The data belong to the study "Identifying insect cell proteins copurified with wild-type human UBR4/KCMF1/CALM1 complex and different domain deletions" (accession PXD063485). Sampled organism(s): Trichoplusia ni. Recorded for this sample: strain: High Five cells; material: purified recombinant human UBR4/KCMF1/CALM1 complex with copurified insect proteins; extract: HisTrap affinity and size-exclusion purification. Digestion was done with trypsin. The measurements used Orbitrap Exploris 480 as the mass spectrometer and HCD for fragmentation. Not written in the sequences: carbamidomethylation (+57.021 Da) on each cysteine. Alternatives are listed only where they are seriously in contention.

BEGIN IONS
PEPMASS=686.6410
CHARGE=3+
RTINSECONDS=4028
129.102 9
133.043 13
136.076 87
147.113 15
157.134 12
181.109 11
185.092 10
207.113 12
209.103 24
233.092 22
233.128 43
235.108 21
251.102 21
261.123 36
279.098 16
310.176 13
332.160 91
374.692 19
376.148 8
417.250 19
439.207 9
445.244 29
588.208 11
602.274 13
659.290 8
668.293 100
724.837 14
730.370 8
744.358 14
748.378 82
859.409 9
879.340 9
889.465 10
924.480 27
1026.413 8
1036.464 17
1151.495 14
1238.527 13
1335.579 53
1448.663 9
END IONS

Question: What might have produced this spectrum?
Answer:
1) YDPYALPSDCQPGHFYK 0.99

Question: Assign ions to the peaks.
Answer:
129.10  y1-H2O+
133.04  immonium C(cam)
136.08  immonium Y
147.11  y1+
185.09  int PS
207.11  int YA-CO
233.13  int PY-CO
235.11  int YA
251.10  a2+
261.12  int PY
279.10  b2+
310.18  y2+
332.16  int PYA
374.69  y6++
376.15  b3+
439.21  int PGHF
445.24  int PYAL
588.21  int PSDCQ
602.27  int PGHFY
659.29  y11-H2O++
668.29  y11++
724.84  y12++
748.38  y6+
859.41  y7-NH3+
1036.46  y8+
1151.50  y9+
1238.53  y10+
1335.58  y11+
1448.66  y12+

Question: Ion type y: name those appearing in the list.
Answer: y1, y2, y6, y8, y9, y10, y11 and y12.

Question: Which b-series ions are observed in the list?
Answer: b2 and b3.